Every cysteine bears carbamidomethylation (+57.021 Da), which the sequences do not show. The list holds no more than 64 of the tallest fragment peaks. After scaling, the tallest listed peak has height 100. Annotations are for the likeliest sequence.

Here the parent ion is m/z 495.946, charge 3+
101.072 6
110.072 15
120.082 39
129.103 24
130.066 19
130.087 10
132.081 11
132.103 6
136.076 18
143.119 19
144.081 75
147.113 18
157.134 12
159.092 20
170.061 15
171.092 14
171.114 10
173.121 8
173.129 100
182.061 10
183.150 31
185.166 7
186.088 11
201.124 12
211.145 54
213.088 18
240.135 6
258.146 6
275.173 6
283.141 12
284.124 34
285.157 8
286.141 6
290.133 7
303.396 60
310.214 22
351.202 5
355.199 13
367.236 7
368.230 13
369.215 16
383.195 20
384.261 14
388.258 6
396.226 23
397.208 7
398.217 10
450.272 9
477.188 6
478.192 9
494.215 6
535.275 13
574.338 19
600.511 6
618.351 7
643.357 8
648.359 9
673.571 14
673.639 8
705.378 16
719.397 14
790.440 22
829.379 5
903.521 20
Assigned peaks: y1 +K (147.113), y3 +NH (398.217), y4 +H (535.275), y5 +L (648.359), y6 +A (719.397), y7 +A (790.440), y8 +L (903.521), y12^2 (643.357), b2 +SI (201.124), y1-18 (129.103), y1-17 (130.087), a2 (173.129), PDA internal (284.124), DAV internal (286.141), PDAV internal (383.195), IPDA internal (397.208), Imm-H (110.072)
Suggested sequence: SIPDAVLAALHNHK [secure]
Formula: C66H108N20O19
Monoisotopic mass: 1484.8100 Da
Backbone bonds with an ion: 8 of 13
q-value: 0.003
Source protein: GM14349p (anon-WO0153538.36, Q9VAC1)
Position in protein: 258-271
Species: Drosophila melanogaster

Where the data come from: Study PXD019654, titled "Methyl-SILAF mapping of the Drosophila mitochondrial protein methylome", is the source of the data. Species sampled: Drosophila melanogaster. Digest: trypsin. Method used for fragmentation: HCD.